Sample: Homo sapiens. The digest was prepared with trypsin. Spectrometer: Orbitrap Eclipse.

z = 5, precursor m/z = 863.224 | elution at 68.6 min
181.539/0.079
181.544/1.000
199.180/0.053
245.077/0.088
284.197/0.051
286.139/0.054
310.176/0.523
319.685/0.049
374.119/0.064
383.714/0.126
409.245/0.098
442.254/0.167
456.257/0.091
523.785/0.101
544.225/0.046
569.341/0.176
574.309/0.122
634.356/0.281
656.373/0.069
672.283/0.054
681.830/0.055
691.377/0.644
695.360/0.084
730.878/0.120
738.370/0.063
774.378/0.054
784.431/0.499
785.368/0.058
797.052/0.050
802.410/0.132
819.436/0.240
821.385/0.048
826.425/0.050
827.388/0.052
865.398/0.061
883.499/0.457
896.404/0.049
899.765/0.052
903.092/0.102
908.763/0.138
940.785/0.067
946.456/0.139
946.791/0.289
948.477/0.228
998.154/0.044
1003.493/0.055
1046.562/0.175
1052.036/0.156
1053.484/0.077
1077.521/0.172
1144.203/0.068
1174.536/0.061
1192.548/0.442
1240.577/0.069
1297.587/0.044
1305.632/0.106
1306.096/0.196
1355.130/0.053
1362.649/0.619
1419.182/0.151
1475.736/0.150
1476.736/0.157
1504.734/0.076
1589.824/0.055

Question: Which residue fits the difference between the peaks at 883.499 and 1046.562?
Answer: The gap is 163.063, which matches tyrosine (Y), residue mass 163.063.

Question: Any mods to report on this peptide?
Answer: Yes: oxidation on M15, carbamidomethylation on C20 and carbamidomethylation on C21.

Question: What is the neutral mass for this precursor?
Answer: First m/z − 1.00728, then × 5: 4311.084 Da.

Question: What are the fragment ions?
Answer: 245.077 (int DE); 284.197 (int LIG); 286.139 (int GID); 310.176 (y2+); 319.685 (b6-H2O++); 374.119 (int DEE); 383.714 (b7-H2O++); 409.245 (y3+); 442.254 (b8++); 456.257 (b4+); 523.785 (b9++); 569.341 (b5+); 574.309 (b10++); 634.356 (y5+); 656.373 (b6+); 681.830 (y12++); 691.377 (y6+); 695.360 (b12++); 730.878 (b13++); 738.370 (y13++); 784.431 (b7+); 802.410 (y7-NH3+); 819.436 (y7+); 827.388 (b21+++); 883.499 (b8+); 908.763 (b23+++); 946.456 (b24+++); 946.791 (b24+++ 13C); 948.477 (y8+); 1046.562 (b9+); 1052.036 (b18++); 1077.521 (y9+); 1174.536 (y10-H2O+); 1192.548 (y10+); 1240.577 (b21++); 1297.587 (b22-NH3++); 1305.632 (y11+); 1306.096 (b22++); 1362.649 (y12+); 1419.182 (b24++); 1475.736 (y13+); 1476.736 (y13+ 13C)

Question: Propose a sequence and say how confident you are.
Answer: RIADISQVYTQNAEM(ox)RPLGC(cam)C(cam)MILIGIDEEQGPQVYK
ID confidence: 98%

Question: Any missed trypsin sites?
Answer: The number of missed sites is 1: after R1.

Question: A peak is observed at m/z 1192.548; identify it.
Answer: The peak at m/z 1192.548 is y10+: the last 10 residues (DEEQGPQVYK), charge 1+.

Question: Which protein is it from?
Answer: Proteasome subunit alpha type-6 (PSMA6, P60900), residues 117 to 153.

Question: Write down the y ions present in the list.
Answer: y2, y3, y5, y6, y7, y8, y9, y10, y11, y12 and y13.